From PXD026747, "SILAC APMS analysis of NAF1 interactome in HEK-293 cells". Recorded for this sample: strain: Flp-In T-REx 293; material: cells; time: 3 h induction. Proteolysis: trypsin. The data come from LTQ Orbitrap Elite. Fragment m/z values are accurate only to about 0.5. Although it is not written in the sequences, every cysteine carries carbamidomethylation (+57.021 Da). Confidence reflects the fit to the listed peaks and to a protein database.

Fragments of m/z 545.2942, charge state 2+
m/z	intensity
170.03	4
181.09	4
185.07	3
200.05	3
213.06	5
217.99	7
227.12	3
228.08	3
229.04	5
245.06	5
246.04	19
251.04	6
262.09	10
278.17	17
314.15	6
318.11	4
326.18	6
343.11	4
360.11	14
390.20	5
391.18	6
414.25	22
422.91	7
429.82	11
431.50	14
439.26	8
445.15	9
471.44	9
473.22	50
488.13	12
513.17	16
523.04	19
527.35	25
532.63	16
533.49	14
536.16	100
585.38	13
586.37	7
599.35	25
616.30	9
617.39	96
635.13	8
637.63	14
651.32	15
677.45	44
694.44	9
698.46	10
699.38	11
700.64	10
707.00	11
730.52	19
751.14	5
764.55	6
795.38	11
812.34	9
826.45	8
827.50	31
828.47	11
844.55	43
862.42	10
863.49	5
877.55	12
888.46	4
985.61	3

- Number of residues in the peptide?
  It contains 9 residues.

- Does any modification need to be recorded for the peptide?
  Yes, it has a heavy SILAC label on R9.

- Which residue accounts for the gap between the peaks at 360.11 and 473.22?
  The gap amounts to 113.11; the matching residue is leucine or isoleucine (L/I) at residue mass 113.08.

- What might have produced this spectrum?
  1) NMNLPEIPR[+6.0201] | 0.99

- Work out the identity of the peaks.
  181.09 is y1 +R[+6.0201]; 278.17 is y2 +P; 391.18 is y3 +I; 617.39 is y5 +PE; 730.52 is y6 +L; 844.55 is y7 +N; 422.91 is y7^2+; 246.04 is b2 +NM; 360.11 is b3 +N; 473.22 is b4 +L; 699.38 is b6 +PE; 812.34 is b7 +I; 599.35 is y5-18; 826.45 is y7-18; 827.50 is y7-17; 228.08 is b2-18; 229.04 is b2-17; 343.11 is b3-17; 795.38 is b7-17; 536.16 is prec-18^2+; 828.47 is y7-17 13C

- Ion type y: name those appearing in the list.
  y1, y2, y3, y5, y6 and y7.

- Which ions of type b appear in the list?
  b2, b3, b4, b6 and b7.

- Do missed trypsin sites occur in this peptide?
  Missed sites: 0.

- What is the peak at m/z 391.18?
  Ion y3 is the peak at m/z 391.18: the last 3 residues (IPR), charge 1+.